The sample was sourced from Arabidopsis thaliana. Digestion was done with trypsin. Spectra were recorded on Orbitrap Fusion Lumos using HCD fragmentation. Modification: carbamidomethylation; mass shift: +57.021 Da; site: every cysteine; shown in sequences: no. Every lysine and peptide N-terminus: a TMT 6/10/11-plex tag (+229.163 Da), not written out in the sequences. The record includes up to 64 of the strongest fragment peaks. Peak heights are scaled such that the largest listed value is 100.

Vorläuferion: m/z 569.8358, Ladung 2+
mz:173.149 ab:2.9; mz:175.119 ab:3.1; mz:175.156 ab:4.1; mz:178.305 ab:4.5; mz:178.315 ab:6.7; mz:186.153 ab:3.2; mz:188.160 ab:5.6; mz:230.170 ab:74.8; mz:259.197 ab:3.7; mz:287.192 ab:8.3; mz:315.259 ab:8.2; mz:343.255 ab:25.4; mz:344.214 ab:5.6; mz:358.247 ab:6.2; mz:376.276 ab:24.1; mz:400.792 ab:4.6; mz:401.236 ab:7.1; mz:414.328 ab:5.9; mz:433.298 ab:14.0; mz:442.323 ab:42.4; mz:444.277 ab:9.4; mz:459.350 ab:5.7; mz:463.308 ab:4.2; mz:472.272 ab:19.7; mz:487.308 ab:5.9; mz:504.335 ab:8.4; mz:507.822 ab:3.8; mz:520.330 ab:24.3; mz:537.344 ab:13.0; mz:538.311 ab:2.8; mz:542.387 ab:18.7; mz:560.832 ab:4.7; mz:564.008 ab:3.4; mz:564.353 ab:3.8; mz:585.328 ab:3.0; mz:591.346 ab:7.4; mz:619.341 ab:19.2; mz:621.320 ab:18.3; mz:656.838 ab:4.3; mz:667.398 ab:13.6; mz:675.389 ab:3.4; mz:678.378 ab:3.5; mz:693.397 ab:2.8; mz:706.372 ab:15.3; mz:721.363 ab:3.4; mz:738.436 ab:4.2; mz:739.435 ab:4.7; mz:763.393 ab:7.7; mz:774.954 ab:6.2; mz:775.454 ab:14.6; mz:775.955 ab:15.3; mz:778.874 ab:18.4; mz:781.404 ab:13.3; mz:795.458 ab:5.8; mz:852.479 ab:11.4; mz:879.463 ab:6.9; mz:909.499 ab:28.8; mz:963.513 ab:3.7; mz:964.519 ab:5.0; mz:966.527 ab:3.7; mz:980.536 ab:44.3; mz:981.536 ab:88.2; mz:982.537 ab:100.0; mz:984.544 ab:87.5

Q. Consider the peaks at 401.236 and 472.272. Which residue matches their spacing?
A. The gap comes to 71.036. The residue that fits is alanine (A), residue mass 71.037.

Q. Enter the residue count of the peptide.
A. Residue count: 8.

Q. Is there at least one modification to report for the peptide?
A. No, nothing to report.

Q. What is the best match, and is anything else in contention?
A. {"GGGAFSGK": "99%"}

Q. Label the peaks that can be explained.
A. 376.276 y1, 433.298 y2, 520.330 y3, 667.398 y4, 738.436 y5, 795.458 y6, 852.479 y7, 287.192 b1, 344.214 b2, 401.236 b3, 472.272 b4, 619.341 b5, 706.372 b6, 763.393 b7, 259.197 a1, 444.277 a4, 591.346 a5, 678.378 a6, 560.832 prec-18^2, 230.170 tag ion

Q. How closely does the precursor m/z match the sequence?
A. The theoretical m/z is 569.8347, which gives an error of +2.0 ppm.